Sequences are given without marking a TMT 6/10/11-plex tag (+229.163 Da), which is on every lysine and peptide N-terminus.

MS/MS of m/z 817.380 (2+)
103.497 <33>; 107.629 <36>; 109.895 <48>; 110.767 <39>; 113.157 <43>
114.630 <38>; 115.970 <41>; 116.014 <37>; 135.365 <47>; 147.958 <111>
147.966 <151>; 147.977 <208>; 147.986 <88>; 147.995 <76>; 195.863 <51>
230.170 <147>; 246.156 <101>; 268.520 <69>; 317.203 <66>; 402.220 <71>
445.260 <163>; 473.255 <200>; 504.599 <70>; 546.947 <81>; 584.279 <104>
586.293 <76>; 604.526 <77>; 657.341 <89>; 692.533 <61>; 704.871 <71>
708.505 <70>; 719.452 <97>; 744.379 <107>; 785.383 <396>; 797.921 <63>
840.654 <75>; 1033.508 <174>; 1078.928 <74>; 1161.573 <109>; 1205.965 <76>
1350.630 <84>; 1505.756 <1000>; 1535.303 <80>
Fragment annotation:
246.156: y2 +AR
586.293: y5 +PNE
402.220: b2 +DG
473.255: b3 +A
657.341: b5 +PS
317.203: a1
445.260: a3
785.383: p-CH4SO^2
230.170: tag ion
Ranking: {"DGAPSPM(+15.99)M(+15.99)PNEAR": "probable, 90%"}
Elemental formula: C63[13C]4H109N18[15N]O24S2 | Theoretical neutral mass: 1632.7439 Da | Explained intensity: 27% | Organism: Canis lupus | Residues whose order the peaks leave open: D1-G2, P4-S5, P6-M8, P9-E11, A12-R13

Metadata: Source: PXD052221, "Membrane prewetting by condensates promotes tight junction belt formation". Sample: Canis lupus familiaris. Digest: trypsin. For these measurements the instrument was Orbitrap Fusion Lumos.